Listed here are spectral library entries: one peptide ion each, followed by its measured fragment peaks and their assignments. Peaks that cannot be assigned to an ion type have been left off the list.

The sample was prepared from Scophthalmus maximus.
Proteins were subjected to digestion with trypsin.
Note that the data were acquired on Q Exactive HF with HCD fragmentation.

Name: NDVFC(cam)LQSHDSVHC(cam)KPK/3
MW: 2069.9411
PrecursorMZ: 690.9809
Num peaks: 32
110.0715 9 immonium H
120.0807 14 immonium F
129.1020 16 y1-18
147.1129 7 y1
187.1083 7 internal-SV
202.0824 22 a2
226.1560 7 y2-18
230.0772 88 b2
244.1655 26 y2
301.1518 7 a3
308.1057 7 internal-FC(cam)
312.1201 7 b3-17
329.1450 47 b3
532.2929 10 y4
597.7898 9 y10^2
653.3055 9 y11-17^2
653.8096 10 y11-17^2+i
661.8192 13 y11^2
669.3473 10 y5
685.3158 11 precursor-17^3
718.3617 25 y12^2
789.3691 7 y13-18^2
789.8605 7 y13-17^2
798.3744 64 y13^2
855.4515 8 y7
862.9081 9 y14-18^2
863.4034 10 y14-17^2
871.9109 100 y14^2
921.4409 36 y15^2
970.4681 7 y8
978.9544 10 y16^2
1194.5710 9 y10
Estimated confidence: strong

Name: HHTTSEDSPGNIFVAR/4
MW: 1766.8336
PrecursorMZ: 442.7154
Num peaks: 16
110.0714 13 immonium H
120.0807 100 immonium F
175.1185 25 y1
246.1553 25 y2
269.1248 26 internal-PGN
275.1225 10 b2
345.2244 40 y3
404.6595 11 b7^2
439.1699 10 b8-18^2
448.1827 12 b8^2
492.2939 60 y4
525.2084 9 b10^2
605.3710 6 y5
808.3046 11 b7
877.3274 11 b8-18
895.3469 22 b8
Estimated confidence: very strong

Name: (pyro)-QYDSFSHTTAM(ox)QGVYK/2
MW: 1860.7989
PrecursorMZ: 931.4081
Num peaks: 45
110.0711 10 immonium H
120.0807 7 immonium F
129.1025 18 y1-18
130.0863 8 y1-17
136.0760 14 immonium Y
147.1128 20 y1
292.1652 5 y2-18
310.1766 39 y2
390.1335 4 b3
409.2448 6 y3
459.1514 9 b4-18
466.2632 11 y4
477.1650 11 b4
544.2837 4 y10-64^2
576.2791 12 y10^2
594.3277 5 y5
606.2152 5 b5-18
619.7982 8 y11^2
693.3397 4 y12^2
711.2659 5 b6
727.2822 12 b13^2
736.8423 13 y13^2
741.3573 5 y6
812.4005 8 y7
820.3314 6 a7
830.3142 8 b7-18
848.3152 15 b7
899.4099 100 precursor-64^2
913.4565 20 y8
922.4014 27 precursor-18^2
949.3818 11 b8
1014.4948 20 y9
1050.4149 6 b9
1103.4443 6 b10-18
1121.4540 9 b10
1151.5364 10 y10
1174.5830 5 y11-64
1238.5781 12 y11
1268.5110 8 b11
1332.5509 3 b12-64
1389.5731 7 b13-64
1396.5493 4 b12
1453.5844 10 b13
1552.6313 18 b14
1715.7090 4 b15
Estimated confidence: very strong

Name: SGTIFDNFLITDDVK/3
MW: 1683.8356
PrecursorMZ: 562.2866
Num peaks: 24
117.0664 5 a2
120.0807 100 immonium F
129.1022 18 y1-18
130.0867 6 y1-17
147.1129 17 y1
187.1436 5 internal-TI-28
215.1408 7 internal-TI
228.0979 5 b3-18
246.1078 7 b3
246.1818 17 y2
263.1035 8 internal-FD
341.1828 4 b4-18
361.2105 7 y3
377.1476 11 internal-FDN
431.1779 5 internal-TDDV
445.1947 7 internal-ITDD
476.2343 10 y4
506.2601 4 b5
577.2821 43 y5
690.3662 66 y6
717.3248 8 b7-18
803.4480 26 y7
864.3924 11 b8-18
882.4000 9 b8
Estimated confidence: very strong

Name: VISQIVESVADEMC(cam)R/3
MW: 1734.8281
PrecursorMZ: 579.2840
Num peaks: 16
175.1194 39 y1
185.1647 50 a2
213.1602 30 b2
329.1841 17 internal-ISQ
335.1479 14 y2
428.2527 18 b4
466.1912 28 y3
541.3318 32 b5
595.2312 34 y4
640.3976 8 b6
710.2574 60 y5
781.2955 100 y6
838.4545 10 b8-18
967.3903 14 y8
1096.4381 17 y9
1195.5073 11 y10
Estimated confidence: very strong